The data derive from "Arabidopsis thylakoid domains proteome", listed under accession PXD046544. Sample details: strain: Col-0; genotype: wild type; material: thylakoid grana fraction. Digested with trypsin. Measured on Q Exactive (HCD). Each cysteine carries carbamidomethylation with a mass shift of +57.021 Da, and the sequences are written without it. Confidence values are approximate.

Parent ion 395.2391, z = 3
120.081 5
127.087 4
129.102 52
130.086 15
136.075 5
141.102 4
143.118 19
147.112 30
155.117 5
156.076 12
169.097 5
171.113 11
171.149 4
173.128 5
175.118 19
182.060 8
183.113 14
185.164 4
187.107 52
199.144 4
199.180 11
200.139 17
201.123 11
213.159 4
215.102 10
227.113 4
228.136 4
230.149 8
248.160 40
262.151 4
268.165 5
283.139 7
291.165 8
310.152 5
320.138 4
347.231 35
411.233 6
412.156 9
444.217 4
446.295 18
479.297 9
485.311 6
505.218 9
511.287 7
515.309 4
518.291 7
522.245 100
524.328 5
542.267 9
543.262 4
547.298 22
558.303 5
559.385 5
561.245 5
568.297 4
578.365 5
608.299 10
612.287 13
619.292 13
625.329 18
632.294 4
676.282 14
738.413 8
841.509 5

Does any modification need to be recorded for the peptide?
No reportable modification.

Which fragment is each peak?
y1+: 147.112
y2+: 248.160
y3+: 347.231
y4+: 446.295
y5+: 559.385
y8+: 841.509
y9++: 485.311
b2+: 215.102
b5+: 511.287
b6+: 625.329
b7+: 738.413
y1-H2O+: 129.102
y1-NH3+: 130.086
y2-H2O+: 230.149
b6-NH3+: 608.299
a2+: 187.107
internal-PAN: 283.139
internal-KPAN: 411.233

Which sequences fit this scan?
DVKPANLVVTK - near certain, 99%

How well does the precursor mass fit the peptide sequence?
The mass error is -1.5 ppm, as the calculated m/z is 395.2397.

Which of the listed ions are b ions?
b2, b5, b6 and b7.